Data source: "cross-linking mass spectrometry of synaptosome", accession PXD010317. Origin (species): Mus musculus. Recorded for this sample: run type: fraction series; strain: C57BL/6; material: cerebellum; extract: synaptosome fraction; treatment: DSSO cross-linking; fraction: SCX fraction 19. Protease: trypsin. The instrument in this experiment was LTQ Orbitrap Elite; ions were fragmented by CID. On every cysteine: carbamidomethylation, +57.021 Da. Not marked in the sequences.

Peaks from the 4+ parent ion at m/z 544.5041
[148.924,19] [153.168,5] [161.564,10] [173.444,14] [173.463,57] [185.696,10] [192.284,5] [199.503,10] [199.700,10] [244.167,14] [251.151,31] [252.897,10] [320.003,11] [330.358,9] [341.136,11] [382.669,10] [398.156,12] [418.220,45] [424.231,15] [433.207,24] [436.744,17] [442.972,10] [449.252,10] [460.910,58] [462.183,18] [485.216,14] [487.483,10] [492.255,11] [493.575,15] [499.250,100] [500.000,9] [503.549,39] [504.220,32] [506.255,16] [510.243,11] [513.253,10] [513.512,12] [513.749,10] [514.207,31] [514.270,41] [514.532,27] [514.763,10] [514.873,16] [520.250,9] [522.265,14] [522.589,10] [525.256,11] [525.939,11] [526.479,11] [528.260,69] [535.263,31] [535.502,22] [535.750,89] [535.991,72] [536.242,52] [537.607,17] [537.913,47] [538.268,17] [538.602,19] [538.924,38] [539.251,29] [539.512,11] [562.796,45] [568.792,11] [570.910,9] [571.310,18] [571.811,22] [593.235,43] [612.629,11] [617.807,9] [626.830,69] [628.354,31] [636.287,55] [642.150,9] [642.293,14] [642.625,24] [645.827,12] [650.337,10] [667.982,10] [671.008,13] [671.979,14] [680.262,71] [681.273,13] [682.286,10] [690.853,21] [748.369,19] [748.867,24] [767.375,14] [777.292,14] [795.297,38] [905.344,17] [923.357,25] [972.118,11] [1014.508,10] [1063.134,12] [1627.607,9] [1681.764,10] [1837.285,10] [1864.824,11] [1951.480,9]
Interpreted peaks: 433.207 [y3 +EER], 593.235 [y4 +C], 680.262 [y5 +S], 795.297 [y6 +D], 398.156 [y6^2+], 923.357 [y7 +Q], 462.183 [y7^2+], 642.293 [y17^3+], 251.151 [b2 +IH], 506.255 [b10^2+], 562.796 [b11^2+ +I], 626.830 [b12^2+ +Q], 418.220 [b12^3+], 690.853 [b13^2+ +Q], 460.910 [b13^3+], 748.369 [b14^2+ +D], 499.250 [b14^3+], 528.260 [b15^3+ +S], 777.292 [y6-18], 905.344 [y7-18], 642.625 [y17^3+ 13C], 748.867 [b14^2+ 13C]
Peptide: IHPEASHPAAIQQDSCEER, probability 90%
Elemental formula: C89H139N29O33S
Precursor mass error: +2.9 ppm
Explained intensity: 36%
Taxon: Mus musculus
Stretches of unproven order: I1-H2, P3-A10, E17-R19